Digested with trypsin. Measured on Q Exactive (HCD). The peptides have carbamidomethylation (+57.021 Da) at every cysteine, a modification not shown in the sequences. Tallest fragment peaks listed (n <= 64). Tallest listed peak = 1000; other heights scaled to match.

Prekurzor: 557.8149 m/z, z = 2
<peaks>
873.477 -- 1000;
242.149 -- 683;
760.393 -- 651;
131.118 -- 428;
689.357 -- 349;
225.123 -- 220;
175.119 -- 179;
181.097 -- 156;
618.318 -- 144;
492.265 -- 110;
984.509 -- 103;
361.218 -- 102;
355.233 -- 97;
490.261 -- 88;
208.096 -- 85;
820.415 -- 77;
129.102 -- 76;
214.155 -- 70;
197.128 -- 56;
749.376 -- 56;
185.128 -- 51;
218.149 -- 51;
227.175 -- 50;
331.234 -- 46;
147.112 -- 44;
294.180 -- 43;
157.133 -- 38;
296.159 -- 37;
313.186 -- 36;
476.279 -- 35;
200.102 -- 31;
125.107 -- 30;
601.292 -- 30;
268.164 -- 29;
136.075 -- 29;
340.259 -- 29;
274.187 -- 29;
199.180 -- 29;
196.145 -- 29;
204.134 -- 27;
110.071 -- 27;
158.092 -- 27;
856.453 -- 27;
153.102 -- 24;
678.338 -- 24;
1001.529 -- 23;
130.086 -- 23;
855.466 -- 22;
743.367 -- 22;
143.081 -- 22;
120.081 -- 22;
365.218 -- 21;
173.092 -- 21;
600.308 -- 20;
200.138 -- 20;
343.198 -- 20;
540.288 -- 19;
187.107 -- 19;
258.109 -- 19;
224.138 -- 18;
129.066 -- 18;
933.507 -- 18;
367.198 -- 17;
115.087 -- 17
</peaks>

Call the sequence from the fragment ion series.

Precursor (2+) at m/z 557.8149: neutral mass 1113.615 Da.

Beginning at water plus a proton (19.018), read the y ions from the C-terminus:
y1 175.119: +156.101 = R
y2 274.187: +99.068 = V
y3 361.218: +87.031 = S
y4 490.261: +129.043 = E
y5 618.318: +128.057 = Q
y6 689.357: +71.039 = A
y7 760.393: +71.036 = A
y8 873.477: +113.084 = L/I
y9 1001.529: +128.052 = Q
What is left from the last y ion to MH+: 113.09 = L/I

The b ions, taken from the N-terminus, build up from a proton (1.007):
b2 242.149: +241.142 = a gap (could be L/I + Q, in either order)
b3 355.233: +113.084 = L/I

Matched to LQLAAQESVR, 1113.614 Da calc. The steps do not tell L from I, so the letters chosen there are not shown by the ladders.

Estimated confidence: 0.99
Peaks accounted for: 115.09 [int. AA-CO], 143.08 [int. AA], 157.13 [int. LA-CO], 158.09 [y1-NH3], 175.12 [y1], 185.13 [int. LA], 187.11 [int. SV], 200.10 [int. AQ], 214.16 [a2], 224.14 [b2-H2O], 225.12 [b2-NH3], 242.15 [b2], 258.11 [int. QE], 274.19 [y2], 313.19 [int. QLA], 355.23 [b3], 361.22 [y3], 490.26 [y4], 492.27 [y9-H2O++], 600.31 [y5-H2O], 601.29 [y5-NH3], 618.32 [y5], 689.36 [y6], 743.37 [y7-NH3], 760.39 [y7], 855.47 [y8-H2O], 856.45 [y8-NH3], 873.48 [y8], 984.51 [y9-NH3], 1001.53 [y9]